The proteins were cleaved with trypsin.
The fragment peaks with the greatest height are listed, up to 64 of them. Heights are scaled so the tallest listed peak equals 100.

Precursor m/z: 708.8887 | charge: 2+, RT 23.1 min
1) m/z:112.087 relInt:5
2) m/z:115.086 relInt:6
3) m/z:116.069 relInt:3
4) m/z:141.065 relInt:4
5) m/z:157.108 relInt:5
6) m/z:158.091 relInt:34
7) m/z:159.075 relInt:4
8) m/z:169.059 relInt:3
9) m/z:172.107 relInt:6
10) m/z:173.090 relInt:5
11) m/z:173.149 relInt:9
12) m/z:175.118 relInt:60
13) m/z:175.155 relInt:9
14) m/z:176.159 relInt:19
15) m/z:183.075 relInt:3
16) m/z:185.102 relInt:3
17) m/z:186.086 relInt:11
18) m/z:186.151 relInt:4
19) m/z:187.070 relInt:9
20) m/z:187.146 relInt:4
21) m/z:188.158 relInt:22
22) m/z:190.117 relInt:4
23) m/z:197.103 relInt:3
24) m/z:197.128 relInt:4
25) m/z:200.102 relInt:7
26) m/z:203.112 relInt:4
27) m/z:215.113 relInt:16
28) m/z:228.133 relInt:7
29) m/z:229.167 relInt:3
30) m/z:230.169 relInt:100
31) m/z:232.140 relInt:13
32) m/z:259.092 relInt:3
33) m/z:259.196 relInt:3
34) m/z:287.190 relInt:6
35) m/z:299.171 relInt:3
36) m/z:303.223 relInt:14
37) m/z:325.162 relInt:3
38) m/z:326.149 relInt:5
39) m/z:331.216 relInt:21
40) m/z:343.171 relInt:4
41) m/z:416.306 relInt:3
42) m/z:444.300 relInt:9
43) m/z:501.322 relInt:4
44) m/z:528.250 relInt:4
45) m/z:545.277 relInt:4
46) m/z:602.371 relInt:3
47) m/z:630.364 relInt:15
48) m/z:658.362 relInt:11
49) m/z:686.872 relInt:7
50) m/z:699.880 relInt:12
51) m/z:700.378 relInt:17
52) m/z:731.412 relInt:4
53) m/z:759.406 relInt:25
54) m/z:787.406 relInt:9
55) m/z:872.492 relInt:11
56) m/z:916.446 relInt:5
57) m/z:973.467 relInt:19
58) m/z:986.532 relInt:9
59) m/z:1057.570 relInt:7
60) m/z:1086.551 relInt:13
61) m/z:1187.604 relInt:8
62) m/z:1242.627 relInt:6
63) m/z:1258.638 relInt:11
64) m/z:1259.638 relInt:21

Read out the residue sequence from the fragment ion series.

Converting the precursor at m/z 708.8887 (2+) to neutral mass gives 1415.763 Da.

Beginning at water plus a proton (19.018), read the y ions from the C-terminus:
y1 175.118: +156.100 = R
y2 232.140: +57.022 = G
y? 545.277: +313.137 = a gap, left open
y? 658.362: +113.085 = L/I
y? 787.406: +129.044 = E
y? 916.446: +129.040 = E
y? 973.467: +57.021 = G
y? 1086.551: +113.084 = L/I
From the final y ion to the full peptide (MH+): 330.22 = T with the terminal +229.16

The b series goes from the N-terminus, and its starting value is a proton (1.007):
b1 331.216: +330.209 = T with the terminal +229.16
b2 444.300: +113.084 = L/I
b3 501.322: +57.022 = G
b4 630.364: +129.042 = E
b5 759.406: +129.042 = E
b6 872.492: +113.086 = L/I
b7 986.532: +114.040 = N
b8 1057.570: +71.038 = A
The gap from the last b ion to the whole peptide (MH+, less water) is 341.19, which corresponds to a gap, left open

Given the precursor mass, the b ion at 1057.570 and the y ion at 232.140 break bonds that are 128.07 apart: Q

The matched sequence, (+229.16)-TIGEELNAQGR, has a theoretical mass of 1415.757 Da. The steps do not tell L from I, so the letters chosen there are not shown by the ladders.

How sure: 0.99
Identified fragments: R-NH3 immonium 112.087, y1-H2O 157.108, y1-NH3 158.091, GE-CO internal 159.075, GE-H2O internal 169.059, AQ-CO internal 172.107, y1 175.118, NA internal 186.086, GE internal 187.070, AQ internal 200.102, y2-NH3 215.113, LN internal 228.133, cleaved tag 230.169, y2 232.140, EE internal 259.092, LNA internal 299.171, a1 303.223, b1 331.216, y3-NH3 343.171, a2 416.306, b2 444.300, b3 501.322, y5-NH3 528.250, y5 545.277, a4 602.371, b4 630.364, y6 658.362, precursor-H2O^2 699.880, precursor-H2O^2+i 700.378, a5 731.412, b5 759.406, y7 787.406, b6 872.492, y8 916.446, y9 973.467, b7 986.532, b8 1057.570, y10 1086.551